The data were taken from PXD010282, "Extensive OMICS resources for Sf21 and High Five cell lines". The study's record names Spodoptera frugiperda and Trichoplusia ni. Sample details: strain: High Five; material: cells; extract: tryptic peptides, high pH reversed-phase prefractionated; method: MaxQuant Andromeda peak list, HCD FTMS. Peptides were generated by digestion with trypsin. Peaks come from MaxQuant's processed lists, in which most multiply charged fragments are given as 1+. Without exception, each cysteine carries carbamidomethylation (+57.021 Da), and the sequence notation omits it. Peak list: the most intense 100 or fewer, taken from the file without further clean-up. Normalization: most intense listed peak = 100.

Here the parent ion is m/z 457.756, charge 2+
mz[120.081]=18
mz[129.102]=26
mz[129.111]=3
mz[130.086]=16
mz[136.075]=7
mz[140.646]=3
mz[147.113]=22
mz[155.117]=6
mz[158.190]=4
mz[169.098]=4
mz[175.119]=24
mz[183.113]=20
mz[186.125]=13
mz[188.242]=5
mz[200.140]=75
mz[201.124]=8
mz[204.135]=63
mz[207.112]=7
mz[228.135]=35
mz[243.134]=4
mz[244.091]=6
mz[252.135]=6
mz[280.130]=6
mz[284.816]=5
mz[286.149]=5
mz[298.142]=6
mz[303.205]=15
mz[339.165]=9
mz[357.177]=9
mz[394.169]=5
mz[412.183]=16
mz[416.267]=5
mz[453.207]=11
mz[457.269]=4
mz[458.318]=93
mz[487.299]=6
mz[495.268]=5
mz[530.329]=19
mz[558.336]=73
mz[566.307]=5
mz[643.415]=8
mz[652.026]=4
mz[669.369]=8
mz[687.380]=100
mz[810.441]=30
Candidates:
* NLEAALQR	confident
Modified residues: none
Elemental formula: C38H67N13O13
Calculated mass: 913.4981 Da
Matched intensity: 43%
Cleavages seen: 5 of 7
Residues the ladder does not order: N1-L2, L6-Q7
Fragment ions: y6 (687.38), a2 (200.14), y5 (558.34), b2 (228.14), y1 (175.12), b3 (357.18), b3-H2O (339.17), y6-H2O (669.37), y4 (487.30), y2-NH3 (286.15), y3 (416.27), LE internal (243.13)